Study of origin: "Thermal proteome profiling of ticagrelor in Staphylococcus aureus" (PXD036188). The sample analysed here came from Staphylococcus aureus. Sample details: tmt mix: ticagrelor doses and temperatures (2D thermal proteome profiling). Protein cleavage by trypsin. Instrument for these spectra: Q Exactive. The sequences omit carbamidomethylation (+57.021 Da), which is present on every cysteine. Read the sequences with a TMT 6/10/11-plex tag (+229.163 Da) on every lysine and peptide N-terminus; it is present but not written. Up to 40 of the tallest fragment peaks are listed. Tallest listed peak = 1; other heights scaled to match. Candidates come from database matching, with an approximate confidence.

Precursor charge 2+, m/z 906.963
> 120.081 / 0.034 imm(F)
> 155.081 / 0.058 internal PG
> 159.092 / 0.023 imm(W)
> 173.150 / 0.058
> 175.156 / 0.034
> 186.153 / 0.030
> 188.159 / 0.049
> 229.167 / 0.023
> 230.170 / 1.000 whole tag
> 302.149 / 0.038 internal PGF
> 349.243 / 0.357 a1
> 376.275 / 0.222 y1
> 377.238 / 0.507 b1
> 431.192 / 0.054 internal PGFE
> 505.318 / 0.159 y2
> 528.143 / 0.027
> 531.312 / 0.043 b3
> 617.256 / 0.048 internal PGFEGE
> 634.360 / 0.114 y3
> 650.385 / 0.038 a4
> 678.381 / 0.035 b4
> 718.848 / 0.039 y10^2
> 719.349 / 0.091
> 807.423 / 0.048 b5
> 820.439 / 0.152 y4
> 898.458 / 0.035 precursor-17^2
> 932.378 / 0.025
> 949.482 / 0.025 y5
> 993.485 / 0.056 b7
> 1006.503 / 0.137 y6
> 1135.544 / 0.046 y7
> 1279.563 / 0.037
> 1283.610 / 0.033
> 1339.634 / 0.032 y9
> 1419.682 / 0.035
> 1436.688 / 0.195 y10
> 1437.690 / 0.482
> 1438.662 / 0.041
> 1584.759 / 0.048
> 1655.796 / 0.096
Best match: FPGFEGEWEEK
Confidence: secure
Alternative assignments: -
Chemical formula: C80[13C]8H123N15[15N]2O24
Calculated monoisotopic mass: 1811.9136 Da
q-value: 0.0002